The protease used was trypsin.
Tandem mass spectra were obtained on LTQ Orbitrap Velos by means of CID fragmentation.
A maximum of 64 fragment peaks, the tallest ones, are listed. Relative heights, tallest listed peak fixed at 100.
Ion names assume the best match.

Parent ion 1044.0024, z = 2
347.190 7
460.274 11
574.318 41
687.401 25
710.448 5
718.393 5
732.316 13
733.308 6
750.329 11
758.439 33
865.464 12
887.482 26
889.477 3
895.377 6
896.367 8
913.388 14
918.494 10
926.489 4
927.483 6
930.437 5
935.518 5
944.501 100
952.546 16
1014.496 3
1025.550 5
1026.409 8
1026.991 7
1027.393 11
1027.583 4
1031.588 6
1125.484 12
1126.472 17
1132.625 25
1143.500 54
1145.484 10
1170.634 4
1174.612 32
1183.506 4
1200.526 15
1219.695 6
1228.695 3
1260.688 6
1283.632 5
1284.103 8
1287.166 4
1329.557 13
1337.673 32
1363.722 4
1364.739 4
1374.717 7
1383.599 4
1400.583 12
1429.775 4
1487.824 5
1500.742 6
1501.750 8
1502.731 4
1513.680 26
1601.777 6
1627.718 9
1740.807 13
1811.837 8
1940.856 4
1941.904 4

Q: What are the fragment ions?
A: [(347.19, "y3"), (460.27, "y4"), (574.32, "y5"), (687.40, "y6"), (758.44, "y7"), (887.48, "y8"), (944.50, "y9"), (1174.61, "y11"), (1337.67, "y12"), (1500.74, "y13"), (1601.78, "y14"), (930.44, "y16++"), (750.33, "b6"), (913.39, "b7"), (1143.50, "b9"), (1200.53, "b10"), (1329.56, "b11"), (1400.58, "b12"), (1513.68, "b13"), (1627.72, "b14"), (1740.81, "b15"), (1811.84, "b16"), (926.49, "y9-H2O"), (927.48, "y9-NH3"), (1025.55, "y10-H2O"), (732.32, "b6-H2O"), (733.31, "b6-NH3"), (895.38, "b7-H2O"), (896.37, "b7-NH3"), (1026.41, "b8-H2O"), (1027.39, "b8-NH3"), (1125.48, "b9-H2O"), (1126.47, "b9-NH3"), (1183.51, "b10-NH3"), (1501.75, "y13 isotope")]

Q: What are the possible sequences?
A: {"NIEETYYMVGEALNLAEK": "confident"}

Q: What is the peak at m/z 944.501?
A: m/z 944.501 is labelled y9, which refers to the last 9 residues (GEALNLAEK), charge 1+.

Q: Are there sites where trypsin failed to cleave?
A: None were missed.

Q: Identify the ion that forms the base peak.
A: What appears at m/z 944.501 is y9, namely the last 9 residues (GEALNLAEK), charge 1+.